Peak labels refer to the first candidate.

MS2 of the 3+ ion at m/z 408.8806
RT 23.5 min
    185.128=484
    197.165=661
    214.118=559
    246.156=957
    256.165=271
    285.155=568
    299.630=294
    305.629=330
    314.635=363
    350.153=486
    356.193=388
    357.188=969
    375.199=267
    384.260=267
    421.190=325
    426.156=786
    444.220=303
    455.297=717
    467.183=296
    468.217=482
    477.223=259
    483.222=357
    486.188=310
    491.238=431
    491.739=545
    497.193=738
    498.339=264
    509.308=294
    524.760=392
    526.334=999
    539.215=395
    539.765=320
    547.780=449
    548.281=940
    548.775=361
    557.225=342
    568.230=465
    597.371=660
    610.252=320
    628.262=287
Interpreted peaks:
- 246.156: y2 +AR
- 486.188: y4 +SE(+23.96)
- 557.225: y5 +A
- 628.262: y6 +A
- 314.635: y6(2+)
- 350.153: y7(2+) +A
- 421.190: y9(2+) +AA
- 384.260: b4
- 455.297: b5 +A
- 526.334: b6 +A
- 597.371: b7 +A
- 539.215: y5-H2O
- 610.252: y6-H2O
- 305.629: y6-H2O(2+)
- 483.222: y11-H2O(2+)
- 539.765: y12-H2O(2+)
- 509.308: b6-NH3
- 498.339: a6
- 185.128: LA internal
- 214.118: AAA internal
- 256.165: LAA internal
- 285.155: AAAA internal
Best candidate: KLAAAAAAASEAR plus an aluminium ion in place of three protons (+23.958 Da), site not determined
ID confidence: good, 90%
Protein: NADH-ubiquinone oxidoreductase-like protein (CTHT_0009140, G0S086) | Protein's organism: Chaetomium thermophilum

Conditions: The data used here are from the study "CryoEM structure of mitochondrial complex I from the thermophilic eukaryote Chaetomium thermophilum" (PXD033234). This sample is of Thermochaetoides thermophila origin. The sample: material: purified mitochondrial complex I. Proteins were proteolysed with trypsin. Data were collected with HCD fragmentation on Orbitrap Fusion Lumos.